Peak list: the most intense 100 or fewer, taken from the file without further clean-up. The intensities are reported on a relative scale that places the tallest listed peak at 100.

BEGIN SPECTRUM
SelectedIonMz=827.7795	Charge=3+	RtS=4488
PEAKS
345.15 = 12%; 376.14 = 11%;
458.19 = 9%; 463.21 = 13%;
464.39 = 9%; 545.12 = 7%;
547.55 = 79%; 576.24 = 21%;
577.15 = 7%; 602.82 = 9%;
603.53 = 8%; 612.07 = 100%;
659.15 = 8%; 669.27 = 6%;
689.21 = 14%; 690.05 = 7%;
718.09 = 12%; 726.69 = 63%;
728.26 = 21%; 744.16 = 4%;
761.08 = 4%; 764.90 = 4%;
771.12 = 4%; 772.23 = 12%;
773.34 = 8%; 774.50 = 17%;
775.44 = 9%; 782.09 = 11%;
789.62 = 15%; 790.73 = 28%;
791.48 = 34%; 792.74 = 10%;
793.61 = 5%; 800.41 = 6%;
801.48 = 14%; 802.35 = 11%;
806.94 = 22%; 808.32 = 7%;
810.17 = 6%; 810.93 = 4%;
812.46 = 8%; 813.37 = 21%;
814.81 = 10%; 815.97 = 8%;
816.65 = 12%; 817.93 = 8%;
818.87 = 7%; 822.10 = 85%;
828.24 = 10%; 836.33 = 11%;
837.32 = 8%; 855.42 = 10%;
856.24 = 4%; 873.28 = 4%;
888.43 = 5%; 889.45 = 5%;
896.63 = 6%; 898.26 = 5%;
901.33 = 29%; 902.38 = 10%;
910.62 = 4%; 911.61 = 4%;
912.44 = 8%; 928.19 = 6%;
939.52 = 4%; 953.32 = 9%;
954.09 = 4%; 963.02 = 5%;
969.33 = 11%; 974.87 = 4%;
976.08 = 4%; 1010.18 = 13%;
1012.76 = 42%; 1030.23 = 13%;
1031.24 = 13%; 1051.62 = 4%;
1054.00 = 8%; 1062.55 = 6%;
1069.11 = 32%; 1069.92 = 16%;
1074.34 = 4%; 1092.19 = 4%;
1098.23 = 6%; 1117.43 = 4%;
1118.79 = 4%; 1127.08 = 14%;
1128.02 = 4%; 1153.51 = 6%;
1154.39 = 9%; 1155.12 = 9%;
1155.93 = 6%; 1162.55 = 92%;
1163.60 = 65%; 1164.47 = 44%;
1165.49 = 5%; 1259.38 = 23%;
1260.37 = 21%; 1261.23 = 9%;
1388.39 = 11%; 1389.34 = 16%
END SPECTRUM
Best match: [+229.1629]-DISNLEENDETRFILSK[+229.1629]
Conf.: high, 99%
Modifications: a TMT 6/10/11-plex tag on the N-terminus and a TMT 6/10/11-plex tag on K17
Error: +0.1 ppm
Share of listed intensity explained: 43%
Cleavages seen: 14 of 16
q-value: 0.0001
Protein: Sodium-dependent neutral amino acid transporter SLC6A17 (Slc6a17, Q8BJI1)
Location: 663-679
Taxon: Mus musculus
Order taken from the database: N8-D9, T11-R12
Identified fragments: 376.14 y_1; 463.21 y_2; 576.24 y_3; 689.21 y_4; 836.33 y_5; 547.55 y_7^2+; 612.07 y_8^2+; 726.69 y_10^2+; 790.73 y_11^2+; 855.42 y_12^2+; 969.33 y_14^2+; 1012.76 y_15^2+; 1069.11 y_16^2+; 345.15 b_1; 458.19 b_2; 545.12 b_3; 659.15 b_4; 772.23 b_5; 901.33 b_6; 1030.23 b_7; 1259.38 b_9; 1388.39 b_10; 953.32 b_14^2+; 1010.18 b_15^2+; 577.15 y_3 13C; 690.05 y_4 13C; 837.32 y_5 13C; 902.38 b_6 13C; 1260.37 b_9 13C

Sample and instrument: The sample originates from Mus musculus. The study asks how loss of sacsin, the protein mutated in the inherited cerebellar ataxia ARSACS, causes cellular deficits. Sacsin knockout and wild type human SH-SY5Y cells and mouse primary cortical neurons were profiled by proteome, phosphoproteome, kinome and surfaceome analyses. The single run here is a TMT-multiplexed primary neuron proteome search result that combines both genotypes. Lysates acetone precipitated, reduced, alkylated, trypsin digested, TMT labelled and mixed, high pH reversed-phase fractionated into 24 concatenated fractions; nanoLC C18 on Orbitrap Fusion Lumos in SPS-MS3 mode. Digest: trypsin. Acquired with CID fragmentation. Expect fragment mass errors of up to 0.5 m/z.